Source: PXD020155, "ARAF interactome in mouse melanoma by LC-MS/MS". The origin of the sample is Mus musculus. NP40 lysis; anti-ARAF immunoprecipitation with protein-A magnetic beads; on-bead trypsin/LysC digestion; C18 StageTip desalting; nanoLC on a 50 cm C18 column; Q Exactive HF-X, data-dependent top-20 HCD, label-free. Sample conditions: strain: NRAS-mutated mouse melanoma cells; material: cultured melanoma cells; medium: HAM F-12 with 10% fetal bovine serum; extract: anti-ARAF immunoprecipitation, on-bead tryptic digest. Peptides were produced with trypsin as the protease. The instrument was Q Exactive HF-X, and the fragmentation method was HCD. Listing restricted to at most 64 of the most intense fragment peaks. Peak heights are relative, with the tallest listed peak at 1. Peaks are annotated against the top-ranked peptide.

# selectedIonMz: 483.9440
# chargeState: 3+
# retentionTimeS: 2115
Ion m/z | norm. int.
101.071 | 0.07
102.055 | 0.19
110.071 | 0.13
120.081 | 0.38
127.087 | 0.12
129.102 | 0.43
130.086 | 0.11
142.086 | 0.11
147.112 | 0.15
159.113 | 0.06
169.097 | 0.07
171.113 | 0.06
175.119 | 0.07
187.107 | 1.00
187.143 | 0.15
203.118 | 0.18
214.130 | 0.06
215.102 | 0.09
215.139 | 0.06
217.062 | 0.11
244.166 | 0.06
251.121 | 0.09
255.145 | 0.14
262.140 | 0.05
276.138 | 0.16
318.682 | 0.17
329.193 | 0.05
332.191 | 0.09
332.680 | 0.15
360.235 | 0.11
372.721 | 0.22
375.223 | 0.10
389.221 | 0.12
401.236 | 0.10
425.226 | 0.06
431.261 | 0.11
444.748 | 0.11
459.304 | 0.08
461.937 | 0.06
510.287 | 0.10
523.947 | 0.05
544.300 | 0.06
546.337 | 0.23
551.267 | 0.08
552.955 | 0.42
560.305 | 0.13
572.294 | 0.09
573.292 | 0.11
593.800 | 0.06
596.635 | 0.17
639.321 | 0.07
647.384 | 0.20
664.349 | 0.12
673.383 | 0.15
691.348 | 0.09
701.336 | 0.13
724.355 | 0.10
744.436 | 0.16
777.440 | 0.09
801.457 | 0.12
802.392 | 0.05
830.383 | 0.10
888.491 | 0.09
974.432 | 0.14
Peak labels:
147.11 y1 +K
332.19 y3 +GQ
431.26 y4 +V
560.31 y5 +E
673.38 y6 +I
551.27 b4
276.14 b4^2
664.35 b5 +L
332.68 b5^2
777.44 b6 +L
389.22 b6^2
510.29 b8^2 +IE
129.10 y1-18
130.09 y1-17
101.07 immonium Q
102.06 immonium E
110.07 immonium H
Possible sequences:
* HREQLLIEVGQK 99%
Formula: C63H108N20O19
Precursor error: +0.1 ppm
Explained intensity: 27%
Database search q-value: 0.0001
Source protein: Activating signal cointegrator 1 complex subunit 3 (Ascc3, E9PZJ8)
Position in protein: 950-961
Taxon: Mus musculus
Observed mass: 1448.810 Da
Likely co-fragmented peptide: DVGRPNFEESGPTSVGRK (4+), giving b2 215.10, y3 360.24, y4 459.30, y5 546.34, b6 639.32, y6 647.38, y7 744.44, y8 801.46, y9 888.49